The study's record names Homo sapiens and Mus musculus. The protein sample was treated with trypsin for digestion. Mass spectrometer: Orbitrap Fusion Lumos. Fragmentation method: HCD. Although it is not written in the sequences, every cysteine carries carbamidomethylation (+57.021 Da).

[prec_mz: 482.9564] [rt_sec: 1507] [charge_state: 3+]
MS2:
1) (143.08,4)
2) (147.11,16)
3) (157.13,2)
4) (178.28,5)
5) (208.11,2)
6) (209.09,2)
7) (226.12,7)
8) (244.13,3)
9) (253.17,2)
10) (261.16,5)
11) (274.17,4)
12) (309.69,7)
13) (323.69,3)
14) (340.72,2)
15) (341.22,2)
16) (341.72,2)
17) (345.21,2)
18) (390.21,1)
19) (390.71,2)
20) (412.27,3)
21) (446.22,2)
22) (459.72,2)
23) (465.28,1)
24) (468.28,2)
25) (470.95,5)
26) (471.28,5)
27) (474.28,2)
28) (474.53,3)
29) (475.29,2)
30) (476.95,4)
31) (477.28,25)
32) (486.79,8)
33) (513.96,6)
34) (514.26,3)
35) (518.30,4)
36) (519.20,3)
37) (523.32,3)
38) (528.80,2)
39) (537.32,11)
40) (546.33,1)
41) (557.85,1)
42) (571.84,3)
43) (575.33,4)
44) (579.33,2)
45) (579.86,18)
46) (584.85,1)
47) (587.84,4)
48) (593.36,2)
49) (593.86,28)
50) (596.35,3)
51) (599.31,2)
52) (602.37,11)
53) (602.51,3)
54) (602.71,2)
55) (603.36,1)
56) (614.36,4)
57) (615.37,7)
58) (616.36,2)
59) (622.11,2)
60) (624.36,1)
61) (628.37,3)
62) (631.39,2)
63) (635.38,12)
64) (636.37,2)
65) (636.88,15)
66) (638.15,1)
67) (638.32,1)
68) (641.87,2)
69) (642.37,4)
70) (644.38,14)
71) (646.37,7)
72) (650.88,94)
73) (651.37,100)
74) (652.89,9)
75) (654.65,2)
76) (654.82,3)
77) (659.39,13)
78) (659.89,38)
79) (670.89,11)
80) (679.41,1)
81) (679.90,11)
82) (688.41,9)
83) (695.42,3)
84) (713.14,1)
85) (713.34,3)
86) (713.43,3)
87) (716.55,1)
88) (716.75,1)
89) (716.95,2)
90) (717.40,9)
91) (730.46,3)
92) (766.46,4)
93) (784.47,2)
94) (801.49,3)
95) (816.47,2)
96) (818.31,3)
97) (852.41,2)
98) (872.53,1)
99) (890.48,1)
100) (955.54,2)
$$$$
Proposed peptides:
1. AALRYAAVRTLNK, 99%
Calculated mass: 1445.8467 Da
Share of listed intensity explained: 61%
Bond coverage: 12 of 12
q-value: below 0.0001
Observed mass: 1445.847 Da
Order not fixed by the main ion series: none
Peak assignments:
b12^2 iso1 651.37
b12^2 650.88
b11^2 593.86
prec-NH3^3 477.28
y1 147.11
y11-NH3^2 644.38
y12-NH3^2 679.90
b10^2 537.32
y12^2 688.41
b7 717.40
y11^2 652.89
b9^2 486.79
b6 646.37
y2 261.16
b12-NH3^2 642.37
y10-NH3^2 587.84
y5-NH3 614.36
b5 575.33
prec-H2O^3 476.95
b2 143.08
y9^2 518.30
y10^2 596.35
b4 412.27
b6^2 323.69
y6 730.46
y2-NH3 244.13
y7 801.49
y6-NH3 713.43
b8 816.47
y5 631.39
y7-NH3 784.47
y4 475.29
b9-NH3 955.54
b10-NH3^2 528.80
b12-H2O^2 641.87
y8 872.53
b11-H2O^2 584.85
y12-H2O^2 679.41